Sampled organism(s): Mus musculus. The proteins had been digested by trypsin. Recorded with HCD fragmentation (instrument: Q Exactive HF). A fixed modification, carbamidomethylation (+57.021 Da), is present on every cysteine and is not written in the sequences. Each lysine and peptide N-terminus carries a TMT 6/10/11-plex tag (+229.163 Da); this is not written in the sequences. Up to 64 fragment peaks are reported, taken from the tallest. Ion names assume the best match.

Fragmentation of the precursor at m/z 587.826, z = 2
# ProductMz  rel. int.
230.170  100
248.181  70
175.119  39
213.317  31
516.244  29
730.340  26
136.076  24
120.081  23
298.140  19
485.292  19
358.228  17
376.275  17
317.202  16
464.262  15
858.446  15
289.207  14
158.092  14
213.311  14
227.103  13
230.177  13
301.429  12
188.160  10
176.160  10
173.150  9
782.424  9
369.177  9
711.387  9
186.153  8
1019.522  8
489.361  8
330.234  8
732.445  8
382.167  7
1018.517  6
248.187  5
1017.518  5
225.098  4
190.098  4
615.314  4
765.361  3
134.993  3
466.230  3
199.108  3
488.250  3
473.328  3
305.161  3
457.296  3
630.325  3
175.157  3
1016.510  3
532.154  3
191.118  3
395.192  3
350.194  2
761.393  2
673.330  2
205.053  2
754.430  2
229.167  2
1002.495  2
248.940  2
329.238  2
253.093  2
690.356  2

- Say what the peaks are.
  175.119 [y1] | 464.262 [y4] | 690.356 [y6] | 761.393 [y7] | 858.446 [y8] | 317.202 [b1] | 485.292 [b3] | 711.387 [b5] | 782.424 [b6] | 158.092 [y1-NH3] | 305.161 [y2-NH3] | 673.330 [y6-NH3] | 289.207 [a1] | 457.296 [a3] | 754.430 [a6] | 298.140 [internal APQ[+0.9840]] | 369.177 [internal APQ[+0.9840]A] | 395.192 [internal PAPQ[+0.9840]] | 466.230 [internal PAPQ[+0.9840]A] | 516.244 [internal PQ[+0.9840]AAF] | 120.081 [Imm-F] | 230.170 [cleaved tag]

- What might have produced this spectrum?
  SPAPQ[+0.9840]AAFR - confident

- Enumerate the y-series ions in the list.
  y1, y4, y6, y7 and y8.

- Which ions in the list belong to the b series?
  b1, b3, b5 and b6.

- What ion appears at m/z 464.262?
  m/z: 464.262 | Ion: y4 | Description: the last 4 residues (AAFR), charge 1+

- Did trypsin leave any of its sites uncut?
  None.